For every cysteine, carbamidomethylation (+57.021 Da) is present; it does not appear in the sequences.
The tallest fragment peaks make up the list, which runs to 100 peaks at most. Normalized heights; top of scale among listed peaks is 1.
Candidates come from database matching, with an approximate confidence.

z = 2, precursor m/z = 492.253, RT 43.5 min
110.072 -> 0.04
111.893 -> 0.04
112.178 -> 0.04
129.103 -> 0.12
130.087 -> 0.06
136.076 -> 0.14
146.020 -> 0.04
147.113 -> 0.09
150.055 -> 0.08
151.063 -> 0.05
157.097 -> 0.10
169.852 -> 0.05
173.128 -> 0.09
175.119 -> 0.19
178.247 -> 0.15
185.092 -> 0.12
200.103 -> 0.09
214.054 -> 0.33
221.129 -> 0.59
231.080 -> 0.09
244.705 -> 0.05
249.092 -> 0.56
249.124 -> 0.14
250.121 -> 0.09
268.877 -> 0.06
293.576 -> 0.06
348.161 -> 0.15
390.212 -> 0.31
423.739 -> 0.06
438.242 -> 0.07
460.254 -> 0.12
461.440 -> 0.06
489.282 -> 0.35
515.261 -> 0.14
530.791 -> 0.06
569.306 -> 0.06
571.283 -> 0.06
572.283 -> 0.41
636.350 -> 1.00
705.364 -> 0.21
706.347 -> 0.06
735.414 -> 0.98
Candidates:
* TM[+15.9949]VFVSQR, probability 0.99
Mods: oxidation on M2
Chemical formula: C42H70N12O13S
Calculated mass: 982.4906 Da
Matched intensity: 51%
Backbone bonds with an ion: 5 of 7
Taxon: Caenorhabditis elegans
Fragment annotation: y1 = 175.119, b2-64 = 185.092, b2-18 = 231.080, b2 = 249.092, b3 = 348.161, y3 = 390.212, parent-64^2+ = 460.254, y4 = 489.282, y5 = 636.350, y6 = 735.414

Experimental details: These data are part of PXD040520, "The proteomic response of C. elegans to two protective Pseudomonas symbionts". Sample source (organism): Caenorhabditis elegans. Conditions of this sample: material: whole body; genotype: wild type; treatment: Escherichia coli OP50 (control); time: 12 h post L4 (young adult); medium: peptone-free medium plates. Proteins were cut into peptides with trypsin. Fragment spectra were generated by HCD and measured on Orbitrap Fusion Lumos.